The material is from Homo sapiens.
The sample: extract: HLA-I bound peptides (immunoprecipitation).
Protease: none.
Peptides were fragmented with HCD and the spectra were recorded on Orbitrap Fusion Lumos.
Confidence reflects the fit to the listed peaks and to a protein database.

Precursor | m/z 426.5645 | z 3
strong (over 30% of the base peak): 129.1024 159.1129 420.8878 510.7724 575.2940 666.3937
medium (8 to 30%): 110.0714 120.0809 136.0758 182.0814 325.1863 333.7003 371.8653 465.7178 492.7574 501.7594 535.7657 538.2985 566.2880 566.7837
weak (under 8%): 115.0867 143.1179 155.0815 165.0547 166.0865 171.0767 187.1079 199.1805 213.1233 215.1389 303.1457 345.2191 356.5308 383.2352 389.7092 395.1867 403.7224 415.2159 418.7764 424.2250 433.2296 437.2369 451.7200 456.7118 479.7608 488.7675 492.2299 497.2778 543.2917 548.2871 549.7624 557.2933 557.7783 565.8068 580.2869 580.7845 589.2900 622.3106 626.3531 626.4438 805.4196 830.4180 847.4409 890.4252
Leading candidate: KELERYRHF
Certainty: confident
Mods: none | Chemical formula: C58H88N18O15 | Matched intensity: 39% | Cleavages seen: 6 of 8 | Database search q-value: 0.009 | Protein's organism: Homo sapiens | Observed mass: 1276.672 Da | Residues whose order the peaks leave open: L3-E4, Y6-R7
Fragment ions: imm H at 110.0714, imm F at 120.0809, imm Y at 136.0758, y1 at 166.0865, y2 at 303.1457, y5++ at 389.7092, precursor-NH3+++ at 420.8878, b7-NH3++ at 479.7608, y7++ at 510.7724, b8-NH3++ at 548.2871, y8-H2O++ at 566.2880, y8-NH3++ at 566.7837, y8++ at 575.2940, y4 at 622.3106, y6-NH3 at 890.4252